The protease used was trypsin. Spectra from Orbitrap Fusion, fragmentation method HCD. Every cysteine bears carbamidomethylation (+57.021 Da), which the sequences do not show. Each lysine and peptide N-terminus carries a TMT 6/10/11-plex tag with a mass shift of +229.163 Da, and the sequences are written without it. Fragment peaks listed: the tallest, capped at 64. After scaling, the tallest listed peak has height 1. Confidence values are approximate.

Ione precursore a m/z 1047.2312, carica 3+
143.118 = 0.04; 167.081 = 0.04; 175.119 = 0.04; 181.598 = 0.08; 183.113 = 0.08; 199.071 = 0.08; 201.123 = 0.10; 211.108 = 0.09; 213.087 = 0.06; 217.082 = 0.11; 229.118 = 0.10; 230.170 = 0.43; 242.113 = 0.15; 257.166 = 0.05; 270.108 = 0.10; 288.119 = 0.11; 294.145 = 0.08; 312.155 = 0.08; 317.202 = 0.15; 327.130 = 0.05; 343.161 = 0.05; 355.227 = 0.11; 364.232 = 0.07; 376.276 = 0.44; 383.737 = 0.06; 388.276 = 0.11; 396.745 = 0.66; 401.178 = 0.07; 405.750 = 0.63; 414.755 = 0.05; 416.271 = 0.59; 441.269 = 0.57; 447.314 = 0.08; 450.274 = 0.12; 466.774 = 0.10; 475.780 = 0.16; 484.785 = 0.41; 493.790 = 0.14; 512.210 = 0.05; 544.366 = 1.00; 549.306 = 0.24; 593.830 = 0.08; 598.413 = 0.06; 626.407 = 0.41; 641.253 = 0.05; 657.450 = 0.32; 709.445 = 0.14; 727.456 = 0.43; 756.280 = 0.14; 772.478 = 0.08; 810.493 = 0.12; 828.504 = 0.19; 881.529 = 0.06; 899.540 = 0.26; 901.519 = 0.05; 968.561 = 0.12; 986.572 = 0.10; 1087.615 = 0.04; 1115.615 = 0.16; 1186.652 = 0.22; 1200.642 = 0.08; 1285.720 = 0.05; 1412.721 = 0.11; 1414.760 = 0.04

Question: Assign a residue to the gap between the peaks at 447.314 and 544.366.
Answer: The residue matching the gap of 97.052 is proline (P), residue mass 97.053.

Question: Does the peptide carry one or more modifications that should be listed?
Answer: No reportable modification.

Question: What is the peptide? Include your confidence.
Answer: {"SVPLTTASEAVEVTLPDGGGQEDLPAK": "99%"}

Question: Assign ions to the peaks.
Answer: 183.113: internal VT-H2O, 199.071: internal SE-H2O, 201.123: internal VT, 211.108: internal VE-H2O, 213.087: internal PD, 217.082: internal SE, 229.118: internal VE, 230.170: whole tag, 270.108: internal PDG, 288.119: internal ASE, 317.202: b1, 327.130: internal PDGG, 376.276: y1, 388.276: a2, 416.271: b2, 447.314: y2, 512.210: internal PDGGGQ, 544.366: y3, 598.413: a4, 626.407: b4, 657.450: y4, 709.445: b5-H2O, 727.456: b5, 772.478: y5, 810.493: b6-H2O, 828.504: b6, 881.529: b7-H2O, 899.540: b7, 901.519: y6, 968.561: b8-H2O, 986.572: b8, 1087.615: a9, 1115.615: b9, 1186.652: b10, 1200.642: y10, 1285.720: b11, 1412.721: y12, 1414.760: b12